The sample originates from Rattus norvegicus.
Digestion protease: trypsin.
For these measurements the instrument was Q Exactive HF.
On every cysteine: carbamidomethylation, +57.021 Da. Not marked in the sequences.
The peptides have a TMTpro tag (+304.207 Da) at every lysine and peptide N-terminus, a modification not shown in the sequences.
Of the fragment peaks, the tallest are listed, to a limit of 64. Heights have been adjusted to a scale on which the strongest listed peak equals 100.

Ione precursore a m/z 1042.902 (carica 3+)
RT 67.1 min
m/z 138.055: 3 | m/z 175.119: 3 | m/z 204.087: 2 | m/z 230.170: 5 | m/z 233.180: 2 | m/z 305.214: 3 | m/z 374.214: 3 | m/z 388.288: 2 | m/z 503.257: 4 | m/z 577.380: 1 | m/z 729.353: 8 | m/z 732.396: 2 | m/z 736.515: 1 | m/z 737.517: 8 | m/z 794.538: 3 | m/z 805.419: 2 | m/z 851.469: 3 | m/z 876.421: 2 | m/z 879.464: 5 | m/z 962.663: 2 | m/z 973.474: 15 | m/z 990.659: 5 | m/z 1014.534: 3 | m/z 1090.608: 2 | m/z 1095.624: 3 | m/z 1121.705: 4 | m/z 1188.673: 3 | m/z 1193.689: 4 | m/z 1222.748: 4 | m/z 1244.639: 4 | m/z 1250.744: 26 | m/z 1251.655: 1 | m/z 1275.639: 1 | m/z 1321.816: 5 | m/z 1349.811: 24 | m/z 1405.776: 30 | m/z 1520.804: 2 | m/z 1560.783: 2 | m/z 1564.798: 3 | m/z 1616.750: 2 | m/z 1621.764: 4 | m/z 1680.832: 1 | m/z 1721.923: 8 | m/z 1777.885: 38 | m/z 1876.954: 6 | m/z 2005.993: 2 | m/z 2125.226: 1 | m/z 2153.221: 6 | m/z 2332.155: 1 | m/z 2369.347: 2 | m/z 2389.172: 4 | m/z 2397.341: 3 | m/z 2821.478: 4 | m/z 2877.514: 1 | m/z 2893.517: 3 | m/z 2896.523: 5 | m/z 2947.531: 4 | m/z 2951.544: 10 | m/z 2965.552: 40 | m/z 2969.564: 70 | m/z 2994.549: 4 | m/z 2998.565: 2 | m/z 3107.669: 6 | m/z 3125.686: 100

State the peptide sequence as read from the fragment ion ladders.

The uncharged mass of the precursor at m/z 1042.902 (3+) is 3125.684 Da.

With water plus a proton (19.018) as the starting point, the y ladder from the C-terminus reads:
y1 175.119: +156.101 = R
y3 374.214: +199.095 = perhaps A + Q (order unknown)
y4 503.257: +129.043 = E
y6 729.353: +226.096 = perhaps E + P (order unknown)
y7 876.421: +147.068 = F
y8 973.474: +97.053 = P
y9 1405.776: +432.302 = K(+304.21)
y10 1520.804: +115.028 = D
y11 1680.832: +160.028 = C(+57.02)
y12 1777.885: +97.053 = P
y13 1876.954: +99.069 = V
y14 2005.993: +129.039 = E
From the last y ion up to MH+: 1120.70 = residues not identified by this step

From the N-terminus, the b series, with one proton (1.007) as its origin:
b1 737.517: +736.510 = K(+304.21) with the terminal +304.21
b2 794.538: +57.021 = G
b4 990.659: +196.121 = perhaps P + V (order unknown)
b5 1121.705: +131.046 = M
b6 1250.744: +129.039 = E
b7 1349.811: +99.067 = V
b ion 1721.923: +372.112 = residues not identified by this step

The steps fix KG<196.121>MEVPCDKPF<226.096>E<199.095>R, where a mass stands for residues that they leave open.

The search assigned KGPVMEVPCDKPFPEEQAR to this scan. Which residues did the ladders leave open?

PV accounts for the 196.121 gap (calc. 196.121).
PE accounts for the 226.096 gap (calc. 226.095).
QA accounts for the 199.095 gap (calc. 199.096).
The whole peptide comes to 3125.682 Da, against 3125.684 measured.

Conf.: very high
Explained peaks: y12 = 1777.89, y9 = 1405.78, b6 = 1250.74, b7 = 1349.81, y8 = 973.47, b1 = 737.52, b10 = 1721.92, y6 = 729.35, y13 = 1876.95, b4 = 990.66, a7 = 1321.82, b5 = 1121.71, y4 = 503.26, a6 = 1222.75, tag ion = 305.21, y1 = 175.12, b2 = 794.54, y3 = 374.21, a4 = 962.66, y10 = 1520.80, y7 = 876.42, internal PCDK = 805.42, y14 = 2005.99, y11 = 1680.83